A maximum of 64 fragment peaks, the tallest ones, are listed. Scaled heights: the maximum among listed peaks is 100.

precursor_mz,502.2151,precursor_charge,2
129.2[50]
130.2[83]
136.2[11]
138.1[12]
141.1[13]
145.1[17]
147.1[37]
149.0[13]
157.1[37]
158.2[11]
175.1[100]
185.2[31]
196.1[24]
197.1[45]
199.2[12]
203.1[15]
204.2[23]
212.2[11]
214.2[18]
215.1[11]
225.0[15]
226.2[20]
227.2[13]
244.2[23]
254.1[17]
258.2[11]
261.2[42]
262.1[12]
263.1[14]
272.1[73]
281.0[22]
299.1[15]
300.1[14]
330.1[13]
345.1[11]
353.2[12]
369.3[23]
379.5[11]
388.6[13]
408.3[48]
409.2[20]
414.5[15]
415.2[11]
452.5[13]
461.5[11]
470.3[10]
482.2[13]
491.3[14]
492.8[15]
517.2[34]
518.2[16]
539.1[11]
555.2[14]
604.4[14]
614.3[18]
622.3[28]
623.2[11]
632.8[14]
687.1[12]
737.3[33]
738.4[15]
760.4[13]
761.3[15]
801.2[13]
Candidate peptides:
- TTDMM(+15.99)FGGK, medium
- TTDM(+15.99)MFGGK, very low
Source protein: Putative adenosylhomocysteinase 3 (Ahcyl2, Q68FL4)
Location: 387-395
Protein's organism: Mus musculus
Neutral mass: 1002.416 Da
Explained peaks for the first candidate: 147.1 y1 | 204.2 y2 | 261.2 y3 | 408.3 y4 | 555.2 y5 | 801.2 y7 | 203.1 b2 | 129.2 y1-H2O | 244.2 y3-NH3 | 185.2 b2-H2O | 175.1 a2

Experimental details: The sample under study is from Mus musculus. Experimental condition: material: spinal cord lysate; extract: SDS-PAGE gel slice, in-gel trypsin digest. Instrument of acquisition: Orbitrap Fusion Lumos. Expect fragment mass errors of up to 0.5 m/z.